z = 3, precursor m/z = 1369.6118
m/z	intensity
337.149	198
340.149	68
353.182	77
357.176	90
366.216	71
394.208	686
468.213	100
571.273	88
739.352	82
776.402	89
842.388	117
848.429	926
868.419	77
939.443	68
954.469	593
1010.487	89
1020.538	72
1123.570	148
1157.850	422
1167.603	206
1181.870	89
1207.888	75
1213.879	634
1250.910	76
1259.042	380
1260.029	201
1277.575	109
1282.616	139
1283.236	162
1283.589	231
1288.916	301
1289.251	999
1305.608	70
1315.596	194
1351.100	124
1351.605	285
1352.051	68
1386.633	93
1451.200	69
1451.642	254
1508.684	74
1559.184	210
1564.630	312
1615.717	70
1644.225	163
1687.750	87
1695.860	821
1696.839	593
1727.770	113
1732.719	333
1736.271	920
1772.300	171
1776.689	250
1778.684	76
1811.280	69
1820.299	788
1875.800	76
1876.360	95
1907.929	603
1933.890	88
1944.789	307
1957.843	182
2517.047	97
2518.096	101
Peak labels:
776.402 → y6
1020.538 → y8
1167.603 → y9
1282.616 → y10
1695.860 → y14
848.429 → y14++
1907.929 → y16
954.469 → y16++
2517.047 → y21
1259.042 → y21++
1315.596 → y22++
1351.100 → y23++
1386.633 → y24++
1508.684 → y26++
1559.184 → y27++
1615.717 → y28++
1644.225 → y29++
1687.750 → y30++
1736.271 → y31++
1820.299 → y33++
1288.916 → y35+++
340.149 → b3
468.213 → b4
1727.770 → y31-NH3++
1957.843 → b36-H2O++
353.182 → internal-PAPS
394.208 → internal-PQPA
571.273 → internal-PSGLTD
1289.251 → y35+++ M+1
1351.605 → y23++ M+1
Sequence: [Acetyl]-AEPQPAPSGLTDEAAISC[Carbamidomethyl]C[Carbamidomethyl]SDPDPSTKDFLMQQTMLR
Confidence in the match: near certain, 99%
Alternatives: none
Mods: acetylation on the N-terminus, carbamidomethylation on C18 and carbamidomethylation on C19
Formula: C171H272N46O63S4
Explained intensity: 62%
Cleavages seen: 19 of 36
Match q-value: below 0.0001
Neutral mass: 4105.814 Da
Residues whose order the peaks leave open: A1-E2, P5-A6, D12-E13, S17-D21, P22-D23, P24-K27, L30-M31, Q32-R37

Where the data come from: Sample from Cricetulus griseus. Cells were lysed in RIPA buffer with sonication, then digested with trypsin by semi-automated SP3. Peptides were separated by nano C18 reversed-phase LC with a 150 min gradient and analysed by Orbitrap DDA (top 20 HCD) in positive mode. The sample: strain: CHO-K1 (monoclonal antibody producing); material: cells; medium: SFM-II; treatment: temperature shift to 31 °C. The enzyme used for digestion was trypsin. These are HCD spectra acquired on Orbitrap Eclipse.